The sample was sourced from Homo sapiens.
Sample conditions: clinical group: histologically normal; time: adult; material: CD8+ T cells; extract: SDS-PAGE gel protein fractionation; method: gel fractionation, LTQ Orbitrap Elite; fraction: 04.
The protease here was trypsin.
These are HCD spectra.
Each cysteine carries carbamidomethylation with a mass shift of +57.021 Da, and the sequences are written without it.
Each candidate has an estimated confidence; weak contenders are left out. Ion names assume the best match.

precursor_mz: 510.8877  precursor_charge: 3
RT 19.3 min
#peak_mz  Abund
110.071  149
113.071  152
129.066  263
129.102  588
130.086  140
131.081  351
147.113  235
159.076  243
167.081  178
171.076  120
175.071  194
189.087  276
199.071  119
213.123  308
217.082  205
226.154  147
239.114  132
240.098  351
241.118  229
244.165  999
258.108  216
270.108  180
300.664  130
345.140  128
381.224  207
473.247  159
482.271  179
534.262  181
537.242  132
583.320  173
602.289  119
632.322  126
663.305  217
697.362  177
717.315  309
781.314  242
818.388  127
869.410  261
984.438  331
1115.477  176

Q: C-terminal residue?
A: K = lysine.

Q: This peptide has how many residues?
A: Residue count: 14.

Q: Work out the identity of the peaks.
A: 244.165 (y2); 129.102 (y1-H2O); 131.081 (a2); 240.098 (int. EQ-H2O); 984.438 (y9); 189.087 (int. SE-CO); 869.410 (y8); 159.076 (b2); 147.113 (y1); 258.108 (int. EQ); 381.224 (y3); 217.082 (int. SE); 270.108 (b3-H2O); 482.271 (y4); 697.362 (y6); 1115.477 (y10); 583.320 (y5); 110.071 (imm H); 226.154 (y2-H2O); 130.086 (y1-NH3); 239.114 (int. TH); 345.140 (int. SEQ); 199.071 (int. SE-H2O)

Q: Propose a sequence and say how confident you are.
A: ASEQMDGDNTTHPK
How sure: 99%

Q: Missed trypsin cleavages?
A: Missed cleavages: none.